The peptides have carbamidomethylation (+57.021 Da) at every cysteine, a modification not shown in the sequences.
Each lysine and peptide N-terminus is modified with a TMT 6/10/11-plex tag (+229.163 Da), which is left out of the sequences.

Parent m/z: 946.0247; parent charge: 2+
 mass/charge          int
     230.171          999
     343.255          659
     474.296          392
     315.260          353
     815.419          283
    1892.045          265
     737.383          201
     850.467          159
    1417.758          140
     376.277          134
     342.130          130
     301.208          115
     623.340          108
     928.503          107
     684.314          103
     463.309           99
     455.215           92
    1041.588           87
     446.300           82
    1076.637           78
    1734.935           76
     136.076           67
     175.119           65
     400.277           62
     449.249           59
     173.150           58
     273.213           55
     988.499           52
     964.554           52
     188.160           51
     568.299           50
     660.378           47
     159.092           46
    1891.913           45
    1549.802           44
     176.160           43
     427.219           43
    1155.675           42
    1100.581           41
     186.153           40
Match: IMPEDIIINCSK [0.99]
Theoretical neutral mass: 1890.0360 Da
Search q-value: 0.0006
Neutral mass: 1890.035 Da
Stretches of unproven order: P3-D5
Peak assignments:
230.171,tag ion
343.255,b1
474.296,b2
315.260,a1
815.419,b5
737.383,y4
850.467,y5
1417.758,y10
376.277,y1
342.130,internal-PED
623.340,y3
928.503,b6
463.309,y2
455.215,internal-PEDI
1041.588,b7
446.300,a2
1076.637,y7
568.299,internal-PEDII

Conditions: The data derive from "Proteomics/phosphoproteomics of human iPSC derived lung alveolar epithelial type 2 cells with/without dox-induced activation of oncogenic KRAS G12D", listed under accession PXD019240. Origin (species): Homo sapiens. Recorded for this sample: strain: iPSC line with NKX2-1 GFP and SFTPC tdTomato reporters; material: iPSC-derived alveolar epithelial type 2 cells; genotype: doxycycline-inducible KRAS G12D in AAVS1; extract: whole proteome; tmt mix: doxycycline vs vehicle. For digestion, trypsin was used. Tandem mass spectra were obtained on Q Exactive HF-X. Fragment m/z values are singly charged equivalents where a charge could be assigned, and as recorded otherwise.